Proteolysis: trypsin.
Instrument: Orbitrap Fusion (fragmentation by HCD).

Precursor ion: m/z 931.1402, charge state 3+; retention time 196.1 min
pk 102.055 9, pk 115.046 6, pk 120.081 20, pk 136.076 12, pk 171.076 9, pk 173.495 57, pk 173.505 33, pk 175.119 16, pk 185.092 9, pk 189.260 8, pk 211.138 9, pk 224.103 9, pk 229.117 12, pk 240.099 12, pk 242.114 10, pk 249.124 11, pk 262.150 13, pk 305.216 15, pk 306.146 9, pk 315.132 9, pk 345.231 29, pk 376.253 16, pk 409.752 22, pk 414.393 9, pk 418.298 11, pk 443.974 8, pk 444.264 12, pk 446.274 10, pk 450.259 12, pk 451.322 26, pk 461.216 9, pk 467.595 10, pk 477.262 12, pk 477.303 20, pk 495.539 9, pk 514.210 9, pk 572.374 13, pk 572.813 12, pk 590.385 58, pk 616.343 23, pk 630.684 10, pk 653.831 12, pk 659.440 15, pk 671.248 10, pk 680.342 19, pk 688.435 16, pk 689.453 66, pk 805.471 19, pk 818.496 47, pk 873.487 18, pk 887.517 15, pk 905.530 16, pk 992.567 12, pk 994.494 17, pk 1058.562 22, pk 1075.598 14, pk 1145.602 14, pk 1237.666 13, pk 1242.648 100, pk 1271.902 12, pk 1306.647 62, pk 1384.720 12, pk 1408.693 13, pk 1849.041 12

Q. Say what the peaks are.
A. 175.119 (y(1)) | 262.150 (y(2)) | 446.274 (y(4)) | 680.342 (y(6)) | 994.494 (y(10)) | 1306.647 (y(14)) | 653.831 (y(14)^2) | 376.253 (b(1)) | 477.303 (b(2)) | 590.385 (b(3)) | 689.453 (b(4)) | 818.496 (b(5)) | 905.530 (b(6)) | 992.567 (b(7)) | 1237.666 (b(10)) | 1384.720 (b(11)) | 616.343 (y(6)-CH4SO) | 873.487 (y(9)-CH4SO) | 1058.562 (y(12)-CH4SO) | 1145.602 (y(13)-CH4SO) | 1242.648 (y(14)-CH4SO) | 572.374 (b(3)-H2O) | 887.517 (b(6)-H2O) | 1075.598 (b(8)-H2O) | 224.103 (PSG-H2O internal) | 242.114 (PSG internal) | 306.146 (GFT internal) | 102.055 (imm(E)) | 120.081 (imm(F)) | 305.216 (whole tag)

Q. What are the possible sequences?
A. (+304.21)-ATLVESSTSGFTPSGAGASVSM(+15.99)IASR
Conf.: 0.99

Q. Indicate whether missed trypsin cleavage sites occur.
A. There are none.

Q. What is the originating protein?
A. Nuclear autoantigenic sperm protein (Nasp, Q99MD9), residues 658 to 683.

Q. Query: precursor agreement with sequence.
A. Theoretical m/z 931.1416; mass error -1.5 ppm.

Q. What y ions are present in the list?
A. y1, y2, y4, y6, y10 and y14.